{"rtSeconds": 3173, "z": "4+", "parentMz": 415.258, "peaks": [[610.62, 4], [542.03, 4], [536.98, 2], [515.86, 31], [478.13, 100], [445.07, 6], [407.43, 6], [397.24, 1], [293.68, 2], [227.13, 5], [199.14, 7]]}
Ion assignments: 199.14 -> a2 | 227.13 -> b2 | 293.68 -> y5 2+ | 407.43 -> y11 3+ | 445.07 -> y12 3+ | 478.13 -> y13 3+ | 515.86 -> y14 3+ | 542.03 -> y10 2+ | 610.62 -> y11 2+
Potential peptides:
1. ILVIHGPNLDLLGKR 99%
Calculated mass: 1657.0039 Da; Matched intensity: 98%; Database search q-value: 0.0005; Observed mass: 1657.003 Da; Order not shown by the fragments: G6-D10, L11-R15

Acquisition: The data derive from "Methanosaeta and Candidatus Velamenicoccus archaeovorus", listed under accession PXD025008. Sample conditions: run type: fraction series; organism: Methanosaeta and Candidatus Velamenicoccus archaeovorus (enrichment culture); material: cells; medium: methanogenic medium with limonene as carbon source; fraction: gel slice 10. Protease used: trypsin. The instrument in this experiment was LTQ Orbitrap Velos; ions were fragmented by CID. The fragment scans are low resolution (about ±0.5 m/z).